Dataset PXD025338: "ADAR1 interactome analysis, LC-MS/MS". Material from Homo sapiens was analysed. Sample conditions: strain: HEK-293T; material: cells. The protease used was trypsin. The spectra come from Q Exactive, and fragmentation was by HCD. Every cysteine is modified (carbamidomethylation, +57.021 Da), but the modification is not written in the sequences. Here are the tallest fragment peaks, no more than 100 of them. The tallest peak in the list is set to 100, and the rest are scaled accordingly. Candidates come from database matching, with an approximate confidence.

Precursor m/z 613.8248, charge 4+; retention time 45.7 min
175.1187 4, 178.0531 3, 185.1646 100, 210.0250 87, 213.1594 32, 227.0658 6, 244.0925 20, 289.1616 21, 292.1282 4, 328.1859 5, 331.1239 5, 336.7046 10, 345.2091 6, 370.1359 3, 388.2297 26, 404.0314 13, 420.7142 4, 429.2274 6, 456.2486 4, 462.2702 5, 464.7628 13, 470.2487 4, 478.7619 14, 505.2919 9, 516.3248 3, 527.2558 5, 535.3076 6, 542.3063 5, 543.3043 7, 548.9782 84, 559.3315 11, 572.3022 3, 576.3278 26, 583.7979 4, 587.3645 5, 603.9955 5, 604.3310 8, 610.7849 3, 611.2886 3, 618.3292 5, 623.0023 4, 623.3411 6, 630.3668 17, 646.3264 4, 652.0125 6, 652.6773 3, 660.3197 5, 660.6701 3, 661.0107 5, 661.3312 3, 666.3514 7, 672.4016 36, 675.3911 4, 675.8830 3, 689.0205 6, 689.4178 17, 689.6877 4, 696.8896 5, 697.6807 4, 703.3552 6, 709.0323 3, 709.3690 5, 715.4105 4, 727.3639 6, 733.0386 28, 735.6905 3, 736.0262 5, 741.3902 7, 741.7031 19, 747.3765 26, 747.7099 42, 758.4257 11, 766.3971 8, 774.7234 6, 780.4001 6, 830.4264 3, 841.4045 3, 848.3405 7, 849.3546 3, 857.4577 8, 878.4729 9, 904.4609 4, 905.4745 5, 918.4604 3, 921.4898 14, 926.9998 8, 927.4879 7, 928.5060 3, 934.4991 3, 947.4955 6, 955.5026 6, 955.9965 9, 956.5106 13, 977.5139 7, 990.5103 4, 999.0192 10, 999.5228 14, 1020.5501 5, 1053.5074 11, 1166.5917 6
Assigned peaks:
y1 +R	175.1187
y3 +GG	289.1616
y4 +V	388.2297
y5 +K[+43.0058]	559.3315
y6 +A	630.3668
y7 +Q	758.4257
y8 +Y	921.4898
y9 +V	1020.5501
y12 2+ +PKF	696.8896
y15 2+ +PHE	878.4729
y16 2+ +P	926.9998
y16 3+	618.3292
y17 2+ +G	955.5026
y18 2+ +S	999.0192
y18 3+	666.3514
y19 3+ +Q	709.0323
y20 3+ +D	747.3765
y21 3+ +V	780.4001
b2 +LV	213.1594
b3 +D	328.1859
b4 +Q	456.2486
b14 2+	766.3971
b18 3+	689.0205
y5-NH3	542.3063
y8-NH3	904.4609
y18-NH3 2+	990.5103
a2	185.1646
DQS internal	331.1239
y19 3+ isotope	709.3690
y20 3+ isotope	747.7099
y17 2+ isotope	955.9965
y18 2+ isotope	999.5228
Best match: LVDQSGPPHEPKFVYQAK[+43.0058]VGGR (prob. 0.90)
Share of listed intensity explained: 40%
Backbone bonds with an ion: 16 of 21
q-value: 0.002
Protein match: Double-stranded RNA-specific adenosine deaminase (ADAR, P55265)
Position in protein: 746-767
Organism: Homo sapiens
Neutral mass: 2451.270 Da
Residues the ladder does not order: P8-E10, P11-F13